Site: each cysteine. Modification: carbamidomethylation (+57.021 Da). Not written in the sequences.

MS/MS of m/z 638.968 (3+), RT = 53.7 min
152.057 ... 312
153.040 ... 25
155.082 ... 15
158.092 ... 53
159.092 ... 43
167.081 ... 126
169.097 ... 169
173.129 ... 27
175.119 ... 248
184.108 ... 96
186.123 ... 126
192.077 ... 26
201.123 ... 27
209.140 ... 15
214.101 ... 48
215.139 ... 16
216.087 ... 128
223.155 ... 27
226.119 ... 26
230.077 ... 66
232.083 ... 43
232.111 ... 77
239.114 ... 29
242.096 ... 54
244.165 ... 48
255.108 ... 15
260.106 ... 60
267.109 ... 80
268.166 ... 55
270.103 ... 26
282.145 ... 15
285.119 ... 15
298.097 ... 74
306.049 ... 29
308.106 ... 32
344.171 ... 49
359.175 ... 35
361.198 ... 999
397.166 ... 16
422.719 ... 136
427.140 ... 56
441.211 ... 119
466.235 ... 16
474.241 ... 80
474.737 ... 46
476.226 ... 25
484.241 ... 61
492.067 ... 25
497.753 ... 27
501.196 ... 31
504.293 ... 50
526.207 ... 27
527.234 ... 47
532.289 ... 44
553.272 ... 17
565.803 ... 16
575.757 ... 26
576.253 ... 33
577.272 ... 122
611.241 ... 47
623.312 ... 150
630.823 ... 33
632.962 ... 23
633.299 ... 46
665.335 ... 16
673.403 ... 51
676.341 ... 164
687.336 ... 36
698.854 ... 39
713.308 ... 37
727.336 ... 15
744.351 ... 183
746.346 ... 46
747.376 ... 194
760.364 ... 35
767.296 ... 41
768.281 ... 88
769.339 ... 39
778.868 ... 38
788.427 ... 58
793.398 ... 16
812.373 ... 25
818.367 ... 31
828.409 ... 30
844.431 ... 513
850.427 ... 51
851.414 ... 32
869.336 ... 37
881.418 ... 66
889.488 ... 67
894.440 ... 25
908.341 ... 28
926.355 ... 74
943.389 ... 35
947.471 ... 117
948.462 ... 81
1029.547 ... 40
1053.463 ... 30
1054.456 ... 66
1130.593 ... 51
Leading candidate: QMVCHETGKPAVTDWR
Estimated confidence: 0.99
Share of listed intensity explained: 60%
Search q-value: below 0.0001
Protein match: Pseudouridine synthase (rluA, Q5LN20)
Residues whose order the peaks leave open: Q1-M2, H5-E6, G8-K9
Matched peaks:
y1-NH3	158.09
immonium W	159.09
internal PA	169.10
internal VT-CO	173.13
y1	175.12
internal GK	186.12
internal VT	201.12
a2	232.11
internal HE-CO	239.11
b2-H2O	242.10
b2	260.11
internal HE	267.11
internal PAV	268.17
internal CH-CO	270.10
internal CH	298.10
y2-NH3	344.17
b3	359.18
y2	361.20
internal VCH	397.17
y7++	422.72
internal CHE	427.14
y3	476.23
internal PAVTD	484.24
b4-H2O	501.20
internal VCHE	526.21
b9-H2O++	527.23
y10++	565.80
b10-H2O++	575.76
b10-NH3++	576.25
y4	577.27
prec-H2O+++	632.96
prec-NH3+++	633.30
y5	676.34
y12++	698.85
y6	747.38
b6-H2O	767.30
b6-NH3	768.28
b14-NH3++	769.34
y13++	778.87
y14++	828.41
y7	844.43
b7-NH3	869.34
b8-NH3	926.36
y9	1029.55
b9-H2O	1053.46
y10	1130.59

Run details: Species listed for the study: Alteromonas macleodii and Ruegeria pomeroyi DSS-3. Conditions of this sample: strain: DSS-3; material: cells; medium: glucose + acetate. The proteins underwent trypsin digestion. Spectra were acquired on Orbitrap Fusion.